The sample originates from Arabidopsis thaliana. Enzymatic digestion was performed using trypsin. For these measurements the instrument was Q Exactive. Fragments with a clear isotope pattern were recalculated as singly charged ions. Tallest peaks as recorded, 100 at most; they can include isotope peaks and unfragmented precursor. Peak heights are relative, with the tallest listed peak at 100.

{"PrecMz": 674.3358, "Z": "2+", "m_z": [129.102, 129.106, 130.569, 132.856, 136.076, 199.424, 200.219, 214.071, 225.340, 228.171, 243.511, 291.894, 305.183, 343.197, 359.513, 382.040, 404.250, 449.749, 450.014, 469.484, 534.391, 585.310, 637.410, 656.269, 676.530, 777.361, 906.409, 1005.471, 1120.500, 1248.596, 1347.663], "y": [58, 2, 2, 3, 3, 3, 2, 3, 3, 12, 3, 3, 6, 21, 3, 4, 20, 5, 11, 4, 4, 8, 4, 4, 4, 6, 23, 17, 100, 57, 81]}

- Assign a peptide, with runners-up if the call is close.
  VKDVEEEDVGTK 99%

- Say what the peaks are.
  129.102: y1-18; 228.171: b2; 305.183: y3; 343.197: b3; 404.250: y4; 777.361: y7; 906.409: y8; 1005.471: y9; 1120.500: y10; 1248.596: y11; 1347.663: parent

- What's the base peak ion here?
  Assignment for m/z 1120.500: y10, i.e. the last 10 residues (DVEEEDVGTK), charge 1+.